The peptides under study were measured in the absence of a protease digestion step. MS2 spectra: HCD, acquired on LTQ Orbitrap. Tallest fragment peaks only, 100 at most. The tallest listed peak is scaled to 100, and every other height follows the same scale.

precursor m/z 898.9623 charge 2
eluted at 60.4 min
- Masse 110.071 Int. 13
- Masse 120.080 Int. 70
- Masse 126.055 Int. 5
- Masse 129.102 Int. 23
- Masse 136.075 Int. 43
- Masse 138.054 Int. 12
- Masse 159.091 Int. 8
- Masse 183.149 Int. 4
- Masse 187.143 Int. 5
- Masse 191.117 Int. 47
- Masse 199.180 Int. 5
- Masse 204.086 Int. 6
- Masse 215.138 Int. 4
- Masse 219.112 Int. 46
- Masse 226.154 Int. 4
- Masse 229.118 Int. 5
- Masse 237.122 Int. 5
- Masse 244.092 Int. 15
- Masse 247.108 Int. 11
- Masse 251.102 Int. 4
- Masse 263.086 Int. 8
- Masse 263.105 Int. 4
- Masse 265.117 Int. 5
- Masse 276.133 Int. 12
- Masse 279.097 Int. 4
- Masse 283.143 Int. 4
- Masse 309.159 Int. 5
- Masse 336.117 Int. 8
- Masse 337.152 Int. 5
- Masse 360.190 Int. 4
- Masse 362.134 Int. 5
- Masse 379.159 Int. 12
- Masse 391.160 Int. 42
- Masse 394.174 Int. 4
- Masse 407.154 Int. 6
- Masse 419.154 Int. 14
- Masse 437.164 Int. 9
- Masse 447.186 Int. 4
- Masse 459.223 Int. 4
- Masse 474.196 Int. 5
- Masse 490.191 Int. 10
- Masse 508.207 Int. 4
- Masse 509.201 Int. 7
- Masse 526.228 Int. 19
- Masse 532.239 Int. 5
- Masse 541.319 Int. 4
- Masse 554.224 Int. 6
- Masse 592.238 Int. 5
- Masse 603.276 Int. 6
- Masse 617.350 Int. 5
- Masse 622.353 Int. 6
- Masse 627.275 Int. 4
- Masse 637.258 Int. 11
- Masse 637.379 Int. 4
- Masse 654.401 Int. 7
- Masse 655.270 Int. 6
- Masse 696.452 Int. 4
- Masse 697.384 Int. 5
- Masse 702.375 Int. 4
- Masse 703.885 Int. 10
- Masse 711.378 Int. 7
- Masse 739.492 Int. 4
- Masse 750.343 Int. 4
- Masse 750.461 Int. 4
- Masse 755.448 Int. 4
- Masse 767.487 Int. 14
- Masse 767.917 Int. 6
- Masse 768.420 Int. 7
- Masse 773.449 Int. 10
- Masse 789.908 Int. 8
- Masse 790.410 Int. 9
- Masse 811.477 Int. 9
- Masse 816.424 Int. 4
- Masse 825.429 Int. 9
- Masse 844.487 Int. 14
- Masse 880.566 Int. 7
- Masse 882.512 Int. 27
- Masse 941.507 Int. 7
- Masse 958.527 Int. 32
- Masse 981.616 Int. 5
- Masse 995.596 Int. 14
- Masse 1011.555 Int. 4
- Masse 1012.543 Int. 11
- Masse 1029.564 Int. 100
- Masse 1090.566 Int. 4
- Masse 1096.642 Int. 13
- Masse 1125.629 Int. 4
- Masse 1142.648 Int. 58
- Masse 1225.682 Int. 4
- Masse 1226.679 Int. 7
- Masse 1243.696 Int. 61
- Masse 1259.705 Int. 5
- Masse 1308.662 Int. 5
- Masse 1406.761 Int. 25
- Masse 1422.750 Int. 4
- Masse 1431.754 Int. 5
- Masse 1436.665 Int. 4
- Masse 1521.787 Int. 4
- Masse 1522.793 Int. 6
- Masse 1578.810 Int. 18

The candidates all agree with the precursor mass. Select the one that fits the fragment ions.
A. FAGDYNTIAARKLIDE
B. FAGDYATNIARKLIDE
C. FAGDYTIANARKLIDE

It is C, FAGDYTIANARKLIDE. Totals of matched b and y ions: 19 for A, 19 for B and 23 for C.

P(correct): 99%
Ion assignments: 1029.564 = y(9) | 120.080 = immonium F | 1243.696 = y(11) | 1142.648 = y(10) | 191.117 = a(2) | 219.112 = b(2) | 136.075 = immonium Y | 391.160 = b(4) | 958.527 = y(8) | 1406.761 = y(12) | 526.228 = a(5) | 1578.810 = y(14) | 244.092 = internal-AGD | 844.487 = y(7) | 276.133 = b(3) | 637.258 = b(6)-H2O | 1012.543 = y(9)-NH3 | 247.108 = internal-YT-H2O | 703.885 = y(12)²⁺ | 773.449 = y(6) | 790.410 = y(14)²⁺+i | 437.164 = internal-GDYT | 825.429 = b(15)²⁺ | 336.117 = internal-GDY | 789.908 = y(14)²⁺ | 263.086 = y(2) | 711.378 = b(13)²⁺ | 768.420 = b(14)²⁺+i | 941.507 = y(8)-NH3 | 1226.679 = y(11)-NH3 | 407.154 = internal-AGDY | 622.353 = y(11)²⁺ | 767.917 = b(14)²⁺ | 1522.793 = y(13)+i | 655.270 = b(6) | 554.224 = b(5) | 187.143 = internal-TI-CO | 1308.662 = b(12) | 617.350 = y(5) | 265.117 = internal-YT | 229.118 = internal-ID | 237.122 = internal-YT-CO | 702.375 = b(13)-H2O²⁺ | 1011.555 = y(9)-H2O | 279.097 = internal-DY | 215.138 = internal-TI | 1125.629 = y(10)-NH3 | 627.275 = a(6) | 1521.787 = y(13) | 251.102 = internal-DY-CO | 750.343 = b(7)-H2O | 1225.682 = y(11)-H2O | 816.424 = b(15)-H2O²⁺